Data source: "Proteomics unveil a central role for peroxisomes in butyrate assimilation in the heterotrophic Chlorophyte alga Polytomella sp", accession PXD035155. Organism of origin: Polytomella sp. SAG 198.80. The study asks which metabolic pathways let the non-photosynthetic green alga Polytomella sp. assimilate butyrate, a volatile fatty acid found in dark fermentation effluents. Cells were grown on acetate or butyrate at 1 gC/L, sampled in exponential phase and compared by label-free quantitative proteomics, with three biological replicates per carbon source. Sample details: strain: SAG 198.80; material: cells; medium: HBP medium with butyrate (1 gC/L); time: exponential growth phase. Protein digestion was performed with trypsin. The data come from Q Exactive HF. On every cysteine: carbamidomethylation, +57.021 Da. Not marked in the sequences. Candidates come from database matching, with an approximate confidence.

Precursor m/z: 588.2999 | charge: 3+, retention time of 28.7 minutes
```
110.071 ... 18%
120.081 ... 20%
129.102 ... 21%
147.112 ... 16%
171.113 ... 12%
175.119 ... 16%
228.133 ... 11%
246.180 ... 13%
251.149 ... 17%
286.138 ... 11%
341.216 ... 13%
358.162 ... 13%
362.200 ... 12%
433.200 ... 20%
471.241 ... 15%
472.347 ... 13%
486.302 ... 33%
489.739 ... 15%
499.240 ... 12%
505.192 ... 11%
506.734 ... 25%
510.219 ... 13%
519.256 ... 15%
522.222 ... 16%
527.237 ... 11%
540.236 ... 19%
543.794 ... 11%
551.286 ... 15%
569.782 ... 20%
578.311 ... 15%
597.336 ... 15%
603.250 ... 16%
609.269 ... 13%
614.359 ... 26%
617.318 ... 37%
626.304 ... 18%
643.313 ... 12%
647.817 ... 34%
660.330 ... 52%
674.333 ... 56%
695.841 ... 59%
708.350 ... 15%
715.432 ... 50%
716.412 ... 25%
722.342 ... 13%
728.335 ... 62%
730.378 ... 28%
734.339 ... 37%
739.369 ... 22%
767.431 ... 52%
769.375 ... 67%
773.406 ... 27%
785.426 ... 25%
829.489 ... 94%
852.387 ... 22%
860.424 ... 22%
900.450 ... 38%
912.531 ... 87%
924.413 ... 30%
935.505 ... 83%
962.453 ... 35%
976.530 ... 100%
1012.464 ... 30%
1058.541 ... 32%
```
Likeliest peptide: IHNLFTHDFYLSQK
Posterior probability: 90%
Modified residues: none | Formula: C83H119N21O22 | Precursor error: -3.4 ppm | Bond coverage: 8 of 13 | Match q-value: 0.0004 | Protein match: FAD-binding domain-containing protein (PPAR00522_LOCUS5801, A0A7S0UUD0) | Residues: 403-416 | Measured neutral mass: 1761.878 Da | Residues the ladder does not order: I1-H2, N3-L4, F9-L11, S12-Q13
Fragment annotation:
```
110.071 ... 18% <imm. H>
120.081 ... 20% <imm. F>
129.102 ... 21% <y1-H2O>
147.112 ... 16% <y1>
171.113 ... 12% <n/a>
175.119 ... 16% <n/a>
228.133 ... 11% <n/a>
246.180 ... 13% <n/a>
251.149 ... 17% <b2>
286.138 ... 11% <n/a>
341.216 ... 13% <n/a>
358.162 ... 13% <n/a>
362.200 ... 12% <y3>
433.200 ... 20% <n/a>
471.241 ... 15% <n/a>
472.347 ... 13% <n/a>
486.302 ... 33% <n/a>
489.739 ... 15% <b8²⁺>
499.240 ... 12% <n/a>
505.192 ... 11% <n/a>
506.734 ... 25% <n/a>
510.219 ... 13% <n/a>
519.256 ... 15% <y8²⁺>
522.222 ... 16% <n/a>
527.237 ... 11% <n/a>
540.236 ... 19% <n/a>
543.794 ... 11% <n/a>
551.286 ... 15% <n/a>
569.782 ... 20% <y9²⁺>
578.311 ... 15% <n/a>
597.336 ... 15% <n/a>
603.250 ... 16% <n/a>
609.269 ... 13% <n/a>
614.359 ... 26% <n/a>
617.318 ... 37% <n/a>
626.304 ... 18% <n/a>
643.313 ... 12% <y10²⁺>
647.817 ... 34% <n/a>
660.330 ... 52% <n/a>
674.333 ... 56% <n/a>
695.841 ... 59% <n/a>
708.350 ... 15% <n/a>
715.432 ... 50% <n/a>
716.412 ... 25% <n/a>
722.342 ... 13% <n/a>
728.335 ... 62% <n/a>
730.378 ... 28% <n/a>
734.339 ... 37% <n/a>
739.369 ... 22% <n/a>
767.431 ... 52% <n/a>
769.375 ... 67% <n/a>
773.406 ... 27% <n/a>
785.426 ... 25% <y6>
829.489 ... 94% <n/a>
852.387 ... 22% <n/a>
860.424 ... 22% <n/a>
900.450 ... 38% <y7>
912.531 ... 87% <n/a>
924.413 ... 30% <n/a>
935.505 ... 83% <n/a>
962.453 ... 35% <n/a>
976.530 ... 100% <n/a>
1012.464 ... 30% <n/a>
1058.541 ... 32% <n/a>
```